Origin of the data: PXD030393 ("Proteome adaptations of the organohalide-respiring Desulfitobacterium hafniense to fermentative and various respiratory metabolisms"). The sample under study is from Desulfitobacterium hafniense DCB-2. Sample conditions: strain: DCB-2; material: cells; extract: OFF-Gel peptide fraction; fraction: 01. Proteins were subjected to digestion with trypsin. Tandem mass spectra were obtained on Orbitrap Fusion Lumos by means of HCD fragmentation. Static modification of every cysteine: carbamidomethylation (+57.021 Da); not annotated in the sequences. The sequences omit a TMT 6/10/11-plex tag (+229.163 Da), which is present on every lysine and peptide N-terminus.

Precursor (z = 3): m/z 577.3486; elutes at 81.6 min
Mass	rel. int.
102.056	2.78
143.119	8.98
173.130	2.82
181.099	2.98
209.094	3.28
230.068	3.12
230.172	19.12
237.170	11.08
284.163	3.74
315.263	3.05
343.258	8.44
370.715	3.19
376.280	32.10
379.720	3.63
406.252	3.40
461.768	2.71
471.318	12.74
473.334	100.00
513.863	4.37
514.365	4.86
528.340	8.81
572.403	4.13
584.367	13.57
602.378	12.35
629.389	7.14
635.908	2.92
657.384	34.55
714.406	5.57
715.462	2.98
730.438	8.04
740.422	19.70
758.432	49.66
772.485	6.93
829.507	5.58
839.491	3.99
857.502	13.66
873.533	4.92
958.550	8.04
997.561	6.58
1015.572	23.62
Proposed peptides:
#1 LQGETVTGIEPK | high
Chemical formula: C71[13C]8H134N16[15N]2O24 | Error: +12.3 ppm | Cleavages seen: 11 of 11 | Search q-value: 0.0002 | Protein match: NADH-quinone oxidoreductase subunit D (nuoD, Q24UB8) | Location: 33-44 | Precursor neutral mass: 1729.024 Da
Peaks accounted for: 102.056 immonium E, 230.172 tag ion, 237.170 y2++, 315.263 a1, 343.258 b1, 376.280 y1, 471.318 b2, 473.334 y2, 528.340 b3, 584.367 y3-H2O, 602.378 y3, 629.389 a4, 657.384 b4, 715.462 y4, 730.438 a5, 740.422 b5-H2O, 758.432 b5, 772.485 y5, 829.507 a6, 839.491 b6-H2O, 857.502 b6, 873.533 y6, 958.550 b7, 997.561 b8-H2O, 1015.572 b8